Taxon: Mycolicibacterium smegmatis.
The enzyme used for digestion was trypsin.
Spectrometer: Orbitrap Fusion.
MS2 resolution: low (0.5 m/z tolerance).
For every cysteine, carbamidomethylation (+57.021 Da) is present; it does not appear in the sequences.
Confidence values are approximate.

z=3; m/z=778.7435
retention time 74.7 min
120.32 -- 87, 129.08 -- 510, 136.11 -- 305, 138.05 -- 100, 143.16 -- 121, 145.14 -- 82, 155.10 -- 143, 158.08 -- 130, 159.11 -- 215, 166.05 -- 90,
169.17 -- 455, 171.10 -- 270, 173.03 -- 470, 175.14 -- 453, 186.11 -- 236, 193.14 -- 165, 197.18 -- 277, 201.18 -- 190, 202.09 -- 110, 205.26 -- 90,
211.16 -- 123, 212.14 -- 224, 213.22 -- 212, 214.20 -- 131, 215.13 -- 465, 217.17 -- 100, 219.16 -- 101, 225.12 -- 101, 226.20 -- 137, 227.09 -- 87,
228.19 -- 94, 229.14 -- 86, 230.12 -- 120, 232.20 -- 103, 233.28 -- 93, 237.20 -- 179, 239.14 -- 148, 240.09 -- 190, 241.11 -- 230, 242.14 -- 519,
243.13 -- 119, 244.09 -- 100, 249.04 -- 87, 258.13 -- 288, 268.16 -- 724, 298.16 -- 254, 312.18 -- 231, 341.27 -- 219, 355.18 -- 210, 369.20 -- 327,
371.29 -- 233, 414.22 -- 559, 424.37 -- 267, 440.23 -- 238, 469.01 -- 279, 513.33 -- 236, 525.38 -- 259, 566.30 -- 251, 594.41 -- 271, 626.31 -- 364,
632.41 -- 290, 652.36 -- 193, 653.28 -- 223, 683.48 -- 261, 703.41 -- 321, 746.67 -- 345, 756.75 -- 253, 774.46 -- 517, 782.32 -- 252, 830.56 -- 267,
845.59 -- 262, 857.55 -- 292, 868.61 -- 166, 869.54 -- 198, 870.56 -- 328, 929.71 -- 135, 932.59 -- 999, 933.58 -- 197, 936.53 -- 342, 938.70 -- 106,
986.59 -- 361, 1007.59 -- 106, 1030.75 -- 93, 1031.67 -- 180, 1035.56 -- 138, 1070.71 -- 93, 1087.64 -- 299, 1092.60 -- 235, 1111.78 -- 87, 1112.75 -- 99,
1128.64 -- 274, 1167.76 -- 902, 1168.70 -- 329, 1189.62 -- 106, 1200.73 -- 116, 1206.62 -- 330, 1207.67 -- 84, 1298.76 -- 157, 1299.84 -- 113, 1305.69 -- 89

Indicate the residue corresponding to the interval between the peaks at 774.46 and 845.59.
With a residue mass of 71.04, alanine (A) matches the gap of 71.13.

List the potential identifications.
#1 TGGGAHIGVDAVGNPVSAAASVASLR (almost certain)

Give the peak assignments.
932.59 y10, 774.46 y8, 175.14 y1, 936.53 b11, 1206.62 b14, 703.41 y7, 632.41 y6, 1128.64 y12, 594.41 b7, 845.59 y9, 566.30 a7, 1092.60 b13, 241.11 b6²⁺, 159.11 b2, 933.58 y10 isotope, 652.36 b15²⁺, 1031.67 y11 or y22²⁺, 1035.56 b12, 158.08 y1-NH3, 1007.59 a12, 1207.67 b14 isotope

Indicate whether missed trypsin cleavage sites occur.
None.